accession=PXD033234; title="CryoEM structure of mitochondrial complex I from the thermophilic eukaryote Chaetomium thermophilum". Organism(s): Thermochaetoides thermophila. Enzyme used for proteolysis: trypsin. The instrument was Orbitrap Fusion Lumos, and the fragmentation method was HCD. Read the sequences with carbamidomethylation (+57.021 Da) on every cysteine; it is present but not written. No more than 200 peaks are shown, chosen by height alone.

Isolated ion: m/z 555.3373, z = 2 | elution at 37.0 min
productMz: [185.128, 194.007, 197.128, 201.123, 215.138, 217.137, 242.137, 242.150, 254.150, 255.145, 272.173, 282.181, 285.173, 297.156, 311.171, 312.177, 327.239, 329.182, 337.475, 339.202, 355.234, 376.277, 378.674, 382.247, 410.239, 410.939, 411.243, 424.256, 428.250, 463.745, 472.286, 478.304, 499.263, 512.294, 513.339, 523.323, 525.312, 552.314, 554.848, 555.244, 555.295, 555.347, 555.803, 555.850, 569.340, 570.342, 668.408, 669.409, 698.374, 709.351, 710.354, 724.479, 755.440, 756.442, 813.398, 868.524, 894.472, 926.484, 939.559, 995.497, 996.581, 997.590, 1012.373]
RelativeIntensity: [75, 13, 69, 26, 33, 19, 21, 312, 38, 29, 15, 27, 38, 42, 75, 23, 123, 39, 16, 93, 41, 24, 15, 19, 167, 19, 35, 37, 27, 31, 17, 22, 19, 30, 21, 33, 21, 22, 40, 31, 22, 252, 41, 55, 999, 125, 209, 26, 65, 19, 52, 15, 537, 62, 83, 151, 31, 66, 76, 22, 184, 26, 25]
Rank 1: IGALSVPVTPR
How sure: 99%
Close rivals: none close
Molecular formula: C50H88N14O14
Error: -0.4 ppm
Explained intensity: 66%
Measured neutral mass: 1108.660 Da
Residues the ladder does not order: V8-T9, P10-R11
Explained peaks: 185.128 = int(AL), 197.128 = int(VP), 201.123 = int(LS), 242.150 = b3+, 255.145 = y2-NH3+, 272.173 = y2+, 285.173 = y5++, 327.239 = a4+, 329.182 = int(GALS), 355.234 = b4+, 424.256 = b5-H2O+, 472.286 = y4+, 523.323 = b6-H2O+, 552.314 = y5-NH3+, 569.340 = y5+, 570.342 = y5+ iso1, 668.408 = y6+, 669.409 = y6+ iso1, 755.440 = y7+, 756.442 = y7+ iso1, 868.524 = y8+, 939.559 = y9+, 996.581 = y10+, 997.590 = y10+ iso1